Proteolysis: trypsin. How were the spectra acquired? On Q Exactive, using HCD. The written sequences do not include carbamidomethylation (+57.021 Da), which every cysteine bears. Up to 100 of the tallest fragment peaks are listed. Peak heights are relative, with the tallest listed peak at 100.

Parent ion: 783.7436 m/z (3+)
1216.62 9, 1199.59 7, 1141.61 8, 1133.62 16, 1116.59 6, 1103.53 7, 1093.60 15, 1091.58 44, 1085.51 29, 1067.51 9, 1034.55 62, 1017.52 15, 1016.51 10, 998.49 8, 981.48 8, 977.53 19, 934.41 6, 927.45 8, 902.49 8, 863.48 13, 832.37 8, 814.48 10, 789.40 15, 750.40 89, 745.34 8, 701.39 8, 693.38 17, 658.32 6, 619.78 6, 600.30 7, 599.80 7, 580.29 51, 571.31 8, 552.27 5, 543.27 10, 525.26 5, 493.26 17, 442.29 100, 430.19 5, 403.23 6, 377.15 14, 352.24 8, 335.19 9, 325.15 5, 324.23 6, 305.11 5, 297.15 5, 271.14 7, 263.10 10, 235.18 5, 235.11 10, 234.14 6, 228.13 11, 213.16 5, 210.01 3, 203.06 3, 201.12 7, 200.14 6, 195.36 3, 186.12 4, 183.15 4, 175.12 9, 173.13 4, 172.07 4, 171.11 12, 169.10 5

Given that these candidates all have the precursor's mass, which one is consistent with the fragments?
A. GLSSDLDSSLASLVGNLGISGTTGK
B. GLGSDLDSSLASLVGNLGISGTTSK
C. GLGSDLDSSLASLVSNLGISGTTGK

Answer B: GLGSDLDSSLASLVGNLGISGTTSK.

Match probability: 0.99
What each peak is: 171.11 is b2 | 172.07 is internal GN | 173.13 is internal SL-CO | 200.14 is a3 | 201.12 is internal SL | 213.16 is internal LV | 228.13 is b3 | 234.14 is y2 | 271.14 is internal VGN | 297.15 is b4-H2O | 335.19 is y3 | 430.19 is b5 | 493.26 is y5 | 525.26 is b6-H2O | 543.27 is b6 | 580.29 is y6 | 693.38 is y7 | 745.34 is b8 | 750.40 is y8 | 832.37 is b9 | 863.48 is y9 | 927.45 is b10-H2O | 977.53 is y10 | 998.49 is b11-H2O | 1016.51 is b11 | 1017.52 is y11-NH3 | 1034.55 is y11 | 1085.51 is b12-H2O | 1103.53 is b12 | 1116.59 is y12-NH3 | 1133.62 is y12 | 1216.62 is b13